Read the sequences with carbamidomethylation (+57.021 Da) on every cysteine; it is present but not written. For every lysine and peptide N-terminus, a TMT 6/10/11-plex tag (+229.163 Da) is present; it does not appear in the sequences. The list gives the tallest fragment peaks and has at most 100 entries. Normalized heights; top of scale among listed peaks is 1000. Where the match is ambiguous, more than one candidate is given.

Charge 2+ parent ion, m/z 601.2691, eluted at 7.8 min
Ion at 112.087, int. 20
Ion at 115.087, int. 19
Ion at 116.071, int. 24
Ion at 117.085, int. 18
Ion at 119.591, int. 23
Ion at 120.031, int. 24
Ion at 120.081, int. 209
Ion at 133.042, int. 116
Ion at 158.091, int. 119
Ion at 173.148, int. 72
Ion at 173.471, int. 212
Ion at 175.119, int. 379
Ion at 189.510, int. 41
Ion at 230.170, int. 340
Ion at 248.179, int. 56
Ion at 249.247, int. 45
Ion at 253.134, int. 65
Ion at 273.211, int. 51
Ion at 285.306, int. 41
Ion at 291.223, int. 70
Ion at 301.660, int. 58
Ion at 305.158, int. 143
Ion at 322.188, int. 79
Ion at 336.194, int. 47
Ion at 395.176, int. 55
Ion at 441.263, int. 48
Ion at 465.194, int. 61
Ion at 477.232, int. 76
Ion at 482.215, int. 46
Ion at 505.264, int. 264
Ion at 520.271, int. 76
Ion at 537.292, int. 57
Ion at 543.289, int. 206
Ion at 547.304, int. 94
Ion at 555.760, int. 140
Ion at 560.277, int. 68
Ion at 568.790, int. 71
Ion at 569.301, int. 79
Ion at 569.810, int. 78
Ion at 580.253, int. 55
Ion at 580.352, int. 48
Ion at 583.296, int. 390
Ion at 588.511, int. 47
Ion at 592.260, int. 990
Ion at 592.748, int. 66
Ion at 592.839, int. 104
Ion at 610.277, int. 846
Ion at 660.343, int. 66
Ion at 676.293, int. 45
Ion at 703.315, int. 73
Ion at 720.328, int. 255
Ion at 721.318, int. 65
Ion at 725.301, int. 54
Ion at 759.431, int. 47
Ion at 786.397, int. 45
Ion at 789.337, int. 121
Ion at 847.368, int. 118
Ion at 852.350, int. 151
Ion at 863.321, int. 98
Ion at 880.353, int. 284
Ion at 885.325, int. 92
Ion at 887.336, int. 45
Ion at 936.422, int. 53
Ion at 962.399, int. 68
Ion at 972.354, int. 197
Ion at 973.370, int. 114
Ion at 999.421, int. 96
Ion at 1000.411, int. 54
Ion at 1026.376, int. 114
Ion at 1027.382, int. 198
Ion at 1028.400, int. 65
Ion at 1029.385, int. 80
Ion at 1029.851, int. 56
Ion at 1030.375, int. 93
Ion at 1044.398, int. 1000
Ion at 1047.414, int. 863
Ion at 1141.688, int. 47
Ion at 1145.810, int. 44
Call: SCDQCFR (confidence 99%)
Modifications: only the fixed ones; Theoretical neutral mass: 1200.5219 Da; Precursor error: +1.5 ppm; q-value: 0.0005; Protein's organism: Chlamydomonas reinhardtii; Precursor neutral mass: 1200.524 Da; Order not shown by the fragments: none
Peak identities: 112.09 = imm. R-17, 120.08 = imm. F, 133.04 = imm. C(cam), 158.09 = y1-17, 175.12 = y1, 230.17 = whole tag, 305.16 = y2-17, 322.19 = y2, 465.19 = y3-17, 477.23 = b2, 482.22 = y3, 592.26 = b3, 592.75 = prec-17^2, 610.28 = y4, 720.33 = b4, 725.30 = y5, 852.35 = a5, 863.32 = b5-17, 880.35 = b5, 885.33 = y6

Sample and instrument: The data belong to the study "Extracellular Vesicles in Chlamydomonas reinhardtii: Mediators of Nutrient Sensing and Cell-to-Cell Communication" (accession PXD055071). The material is from Chlamydomonas reinhardtii. The digestion used trypsin. The instrument in this experiment was Orbitrap Fusion; ions were fragmented by HCD.